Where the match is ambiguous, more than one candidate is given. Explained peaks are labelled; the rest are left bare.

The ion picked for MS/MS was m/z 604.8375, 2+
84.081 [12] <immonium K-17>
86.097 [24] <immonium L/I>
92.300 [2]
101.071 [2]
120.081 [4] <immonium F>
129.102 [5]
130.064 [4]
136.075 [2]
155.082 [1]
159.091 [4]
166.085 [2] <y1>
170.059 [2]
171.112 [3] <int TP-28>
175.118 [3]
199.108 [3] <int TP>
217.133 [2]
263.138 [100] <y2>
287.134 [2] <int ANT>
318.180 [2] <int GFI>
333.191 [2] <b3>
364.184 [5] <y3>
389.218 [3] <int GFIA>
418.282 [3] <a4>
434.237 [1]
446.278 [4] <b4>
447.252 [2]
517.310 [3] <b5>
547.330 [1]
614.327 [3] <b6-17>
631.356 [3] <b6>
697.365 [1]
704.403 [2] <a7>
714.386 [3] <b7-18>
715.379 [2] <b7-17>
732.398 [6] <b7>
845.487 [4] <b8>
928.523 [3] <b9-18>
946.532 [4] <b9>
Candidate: KGFIANTLTPF 0.99
Chemical formula: C58H89N13O15 | Intensity explained: 86% | Backbone bonds with an ion: 8 of 10 | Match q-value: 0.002 | Termini: one end was not made by the enzyme | Order not shown by the fragments: K1-F3

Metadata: Digest: trypsin. Fragmentation method: HCD.